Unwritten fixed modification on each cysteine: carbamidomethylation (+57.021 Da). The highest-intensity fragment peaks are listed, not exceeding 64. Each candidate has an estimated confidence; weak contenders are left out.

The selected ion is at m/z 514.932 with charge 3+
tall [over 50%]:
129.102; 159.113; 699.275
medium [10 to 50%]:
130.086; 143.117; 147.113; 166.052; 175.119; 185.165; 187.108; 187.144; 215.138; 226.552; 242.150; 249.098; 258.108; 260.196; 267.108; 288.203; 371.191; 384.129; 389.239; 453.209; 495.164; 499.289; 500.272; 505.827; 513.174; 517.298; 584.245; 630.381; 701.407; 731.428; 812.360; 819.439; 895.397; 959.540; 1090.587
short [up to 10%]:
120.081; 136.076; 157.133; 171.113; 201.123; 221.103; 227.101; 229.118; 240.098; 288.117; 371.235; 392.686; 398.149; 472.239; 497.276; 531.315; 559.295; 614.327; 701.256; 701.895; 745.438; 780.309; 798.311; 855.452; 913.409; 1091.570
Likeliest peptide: SVEHMDITIQELK (confidence 0.99)
Chemical formula: C66H111N17O23S
Calculated monoisotopic mass: 1541.7759 Da
Matched intensity: 71%
Bond coverage: 11 of 12
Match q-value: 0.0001
From protein: Phosphate transport regulator related to PhoU (Ferpe_0820, H9UBP3)
Protein positions: 130-142
Neutral mass: 1541.774 Da
Residues whose order the peaks leave open: S1-V2
Fragment ions:
m/z 147.113: y1 +K
m/z 260.196: y2 +L
m/z 389.239: y3 +E
m/z 517.298: y4 +Q
m/z 630.381: y5 +I
m/z 731.428: y6 +T
m/z 959.540: y8 +DI
m/z 1090.587: y9 +M
m/z 614.327: y10(2+) +H
m/z 187.108: b2 +SV
m/z 453.209: b4 +EH
m/z 584.245: b5 +M
m/z 699.275: b6 +D
m/z 812.360: b7 +I
m/z 913.409: b8 +T
m/z 129.102: y1-H2O
m/z 130.086: y1-NH3
m/z 499.289: y4-H2O
m/z 500.272: y4-NH3
m/z 895.397: b8-H2O
m/z 159.113: a2
m/z 187.144: int(IT-CO)
m/z 201.123: int(VE-CO)
m/z 215.138: int(IT)
m/z 229.118: int(VE)
m/z 240.098: int(QE-H2O)
m/z 242.150: int(IQ)
m/z 249.098: int(EH-H2O)
m/z 258.108: int(QE)
m/z 267.108: int(EH)
m/z 371.191: int(IQE)
m/z 398.149: int(EHM)
m/z 472.239: int(TIQE)
m/z 513.174: int(EHMD)

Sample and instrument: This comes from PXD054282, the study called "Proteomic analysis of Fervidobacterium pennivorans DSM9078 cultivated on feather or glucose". The sample originates from Fervidobacterium pennivorans DSM 9078. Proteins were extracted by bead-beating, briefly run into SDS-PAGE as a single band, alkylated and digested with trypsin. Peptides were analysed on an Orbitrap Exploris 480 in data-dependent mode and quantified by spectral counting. Sample details: strain: DSM 9078; genome: CP003260. Proteolytic enzyme: trypsin. Mass spectrometer used: Orbitrap Exploris 480.